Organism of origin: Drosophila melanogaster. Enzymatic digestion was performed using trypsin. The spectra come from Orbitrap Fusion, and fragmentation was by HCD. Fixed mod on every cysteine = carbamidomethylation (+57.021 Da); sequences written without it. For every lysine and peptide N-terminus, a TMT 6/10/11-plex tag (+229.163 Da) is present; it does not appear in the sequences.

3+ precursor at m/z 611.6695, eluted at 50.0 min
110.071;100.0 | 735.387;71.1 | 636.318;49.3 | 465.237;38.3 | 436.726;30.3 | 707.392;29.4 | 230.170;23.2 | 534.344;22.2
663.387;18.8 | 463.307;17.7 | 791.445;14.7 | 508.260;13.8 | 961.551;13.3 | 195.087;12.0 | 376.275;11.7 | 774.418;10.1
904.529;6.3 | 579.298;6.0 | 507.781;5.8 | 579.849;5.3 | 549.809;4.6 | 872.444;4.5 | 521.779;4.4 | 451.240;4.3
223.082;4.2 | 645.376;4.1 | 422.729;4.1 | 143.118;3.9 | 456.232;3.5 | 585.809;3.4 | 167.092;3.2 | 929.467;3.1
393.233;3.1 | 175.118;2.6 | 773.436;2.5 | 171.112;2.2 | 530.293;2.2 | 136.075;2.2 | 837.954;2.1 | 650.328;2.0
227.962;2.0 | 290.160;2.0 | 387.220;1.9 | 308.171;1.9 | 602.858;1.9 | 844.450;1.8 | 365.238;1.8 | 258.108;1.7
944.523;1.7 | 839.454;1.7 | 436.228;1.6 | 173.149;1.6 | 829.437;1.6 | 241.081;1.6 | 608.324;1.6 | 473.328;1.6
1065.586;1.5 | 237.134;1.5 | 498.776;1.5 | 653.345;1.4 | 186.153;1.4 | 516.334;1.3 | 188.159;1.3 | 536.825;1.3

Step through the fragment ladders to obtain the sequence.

Neutral mass 1831.987 Da (precursor m/z 611.6695, 3+).

Series: y; read from: C-terminus; start: water plus a proton (19.018):
y1 376.275: +357.257 = K(+229.16)
y2 463.307: +87.032 = S
y3 534.344: +71.037 = A
y4 663.387: +129.043 = E
y5 791.445: +128.058 = Q
y6 904.529: +113.084 = L/I
y7 961.551: +57.022 = G
From the final y ion to the whole peptide (MH+): 871.44 = residues not identified by this step

b ions: N-terminus first, starting mass one proton (1.007):
b1 393.233: +392.226 = Y with the terminal +229.16
b2 508.260: +115.027 = D
b3 579.298: +71.038 = A
b4 636.318: +57.020 = G
b5 735.387: +99.069 = V
b6 872.444: +137.057 = H
b7 929.467: +57.023 = G

The assignment is YDAGVHGLQEASK, and calculation gives its mass as 1831.983 Da. The steps do not tell L from I, so the letters chosen there are not shown by the ladders.

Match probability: 99%
Annotation: {"376.275": "y1 +K", "463.307": "y2 +S", "534.344": "y3 +A", "663.387": "y4 +E", "791.445": "y5 +Q", "904.529": "y6 +L", "961.551": "y7 +G", "549.809": "y8^2+ +H", "393.233": "b1 +Y", "508.260": "b2 +D", "579.298": "b3 +A", "636.318": "b4 +G", "735.387": "b5 +V", "872.444": "b6 +H", "436.726": "b6^2+", "929.467": "b7 +G", "465.237": "b7^2+", "521.779": "b8^2+ +L", "585.809": "b9^2+ +Q", "650.328": "b10^2+ +E", "516.334": "y3-H2O", "645.376": "y4-H2O", "773.436": "y5-H2O", "774.418": "y5-NH3", "387.220": "y5-H2O^2+", "944.523": "y7-NH3", "456.232": "b7-H2O^2+", "365.238": "a1", "608.324": "a4", "707.392": "a5", "844.450": "a6", "143.118": "internal-GL-CO", "167.092": "internal-HG-CO", "171.112": "internal-GL", "195.087": "internal-HG", "237.134": "internal-VH", "258.108": "internal-QE", "308.171": "internal-HGL", "436.228": "internal-HGLQ", "110.071": "imm(H)", "136.075": "imm(Y)", "230.170": "cleaved tag"}